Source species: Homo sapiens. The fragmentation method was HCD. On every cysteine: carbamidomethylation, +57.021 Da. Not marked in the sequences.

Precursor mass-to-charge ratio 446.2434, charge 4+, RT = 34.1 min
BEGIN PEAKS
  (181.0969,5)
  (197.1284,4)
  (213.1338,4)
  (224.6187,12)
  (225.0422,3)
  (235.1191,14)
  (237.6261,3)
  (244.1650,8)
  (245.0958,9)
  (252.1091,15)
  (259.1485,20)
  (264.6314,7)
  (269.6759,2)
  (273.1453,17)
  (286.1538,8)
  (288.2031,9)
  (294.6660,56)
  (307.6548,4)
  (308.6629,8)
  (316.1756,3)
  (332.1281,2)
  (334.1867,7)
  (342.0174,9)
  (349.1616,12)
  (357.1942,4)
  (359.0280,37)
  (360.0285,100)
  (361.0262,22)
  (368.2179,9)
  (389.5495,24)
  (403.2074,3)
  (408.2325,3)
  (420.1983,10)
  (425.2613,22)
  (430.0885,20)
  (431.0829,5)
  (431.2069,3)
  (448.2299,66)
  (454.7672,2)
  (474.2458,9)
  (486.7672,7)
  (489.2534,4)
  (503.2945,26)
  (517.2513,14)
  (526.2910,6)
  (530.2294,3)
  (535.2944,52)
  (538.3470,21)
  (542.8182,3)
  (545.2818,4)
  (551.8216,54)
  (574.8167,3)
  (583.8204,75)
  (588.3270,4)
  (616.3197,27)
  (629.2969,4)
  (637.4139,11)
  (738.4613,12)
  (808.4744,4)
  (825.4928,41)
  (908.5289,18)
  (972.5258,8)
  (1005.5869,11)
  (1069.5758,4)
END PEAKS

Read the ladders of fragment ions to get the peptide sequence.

A precursor at m/z 446.2434 with charge 4+ means a neutral mass of 1780.944 Da.

y ions read from the C-terminal end; the starting point is water plus a proton (19.018):
y2 288.2031: +269.1853 = a gap consistent with L/I + R
y3 425.2613: +137.0582 = H
y4 538.3470: +113.0857 = L/I
y5 637.4139: +99.0669 = V
y6 738.4613: +101.0474 = T
y7 825.4928: +87.0315 = S
y8 972.5258: +147.0330 = M(+15.99)
y9 1069.5758: +97.0500 = P
Step from the last y ion to MH+: 712.38 = a stretch of undetermined residues

Beginning at a proton (1.007), read the b ions from the N-terminus:
b2 197.1284: +196.1211 = a gap consistent with P + V
b3 334.1867: +137.0583 = H
b4 448.2299: +114.0432 = N
b5 545.2818: +97.0519 = P
b6 616.3197: +71.0379 = A

From b 616.3197, y 1069.5758 and the neutral mass: 97.06 = P

These steps get as far as [gap 196.1211]HNPAPPM(ox)STVLH[gap 269.1853], leaving the gaps open. Any L could be I.

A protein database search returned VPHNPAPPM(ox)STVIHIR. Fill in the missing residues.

196.1211 Da is VP, whose residues add up to 196.121.
269.1853 Da is IR, whose residues add up to 269.185.
Calculated mass 1780.941 Da; observed 1780.944 Da.

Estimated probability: 0.99
Peak identities: [(197.1284, "b2"), (213.1338, "y3++"), (224.6187, "b4++"), (235.1191, "internal-PH"), (245.0958, "internal-PM(ox)"), (252.1091, "internal-HN"), (264.6314, "b5-NH3++"), (269.6759, "y4++"), (273.1453, "b5++"), (288.2031, "y2"), (308.6629, "b6++"), (316.1756, "b3-H2O"), (332.1281, "internal-PM(ox)S"), (334.1867, "b3"), (349.1616, "internal-PHN"), (389.5495, "y10+++"), (408.2325, "y3-NH3"), (420.1983, "internal-HNPA"), (425.2613, "y3"), (431.2069, "b4-NH3"), (448.2299, "b4"), (454.7672, "y8-CH4SO++"), (486.7672, "y8++"), (503.2945, "y9-CH4SO++"), (517.2513, "internal-PHNPA"), (526.2910, "y9-H2O++"), (530.2294, "internal-PPM(ox)ST"), (535.2944, "y9++"), (538.3470, "y4"), (545.2818, "b5"), (551.8216, "y10-CH4SO++"), (574.8167, "y10-H2O++"), (583.8204, "y10++"), (588.3270, "a6"), (616.3197, "b6"), (629.2969, "internal-PPM(ox)STV"), (637.4139, "y5"), (738.4613, "y6"), (808.4744, "y7-NH3"), (825.4928, "y7"), (908.5289, "y8-CH4SO"), (972.5258, "y8"), (1005.5869, "y9-CH4SO"), (1069.5758, "y9")]